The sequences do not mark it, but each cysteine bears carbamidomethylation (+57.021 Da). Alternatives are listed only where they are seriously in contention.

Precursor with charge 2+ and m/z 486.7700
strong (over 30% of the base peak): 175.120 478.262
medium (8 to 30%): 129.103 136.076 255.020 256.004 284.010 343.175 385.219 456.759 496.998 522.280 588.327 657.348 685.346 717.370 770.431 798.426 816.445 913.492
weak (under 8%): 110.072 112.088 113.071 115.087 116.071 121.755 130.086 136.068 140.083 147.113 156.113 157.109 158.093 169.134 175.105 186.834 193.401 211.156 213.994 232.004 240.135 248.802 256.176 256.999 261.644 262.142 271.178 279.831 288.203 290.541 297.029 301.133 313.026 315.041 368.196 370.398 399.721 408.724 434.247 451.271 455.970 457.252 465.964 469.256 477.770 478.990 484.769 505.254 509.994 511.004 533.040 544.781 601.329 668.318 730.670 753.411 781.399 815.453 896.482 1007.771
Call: RVEHYIR
Certainty: very likely, 90%
Could also be: n/a
Molecular formula: C43H69N15O11; Calculated monoisotopic mass: 971.5301 Da; Precursor error: -4.8 ppm; Intensity explained: 67%; From protein: Hyaluronidase-2 (HYAL2, Q12891); Measured neutral mass: 971.525 Da; Order not fixed by the main ion series: none
Fragment matches: 478.262 p-NH3++ | 175.120 y1 | 798.426 b6 | 816.445 y6 | 685.346 b5 | 770.431 a6 | 588.327 y4 | 522.280 b4 | 136.076 immonium Y | 343.175 b5++ | 385.219 b3 | 717.370 y5 | 657.348 a5 | 505.254 b4-NH3 | 477.770 p-H2O++ | 668.318 b5-NH3 | 157.109 y1-H2O | 112.088 immonium R-NH3 | 451.271 y3 | 399.721 b6++ | 158.093 y1-NH3 | 781.399 b6-NH3 | 271.178 y2-NH3 | 110.072 immonium H | 288.203 y2 | 434.247 y3-NH3 | 256.176 b2 | 261.644 b4++ | 408.724 y6++ | 368.196 b3-NH3 | 301.133 int HY

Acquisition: Source species: Homo sapiens. Proteins were subjected to digestion with trypsin. Peptide fragmentation: HCD.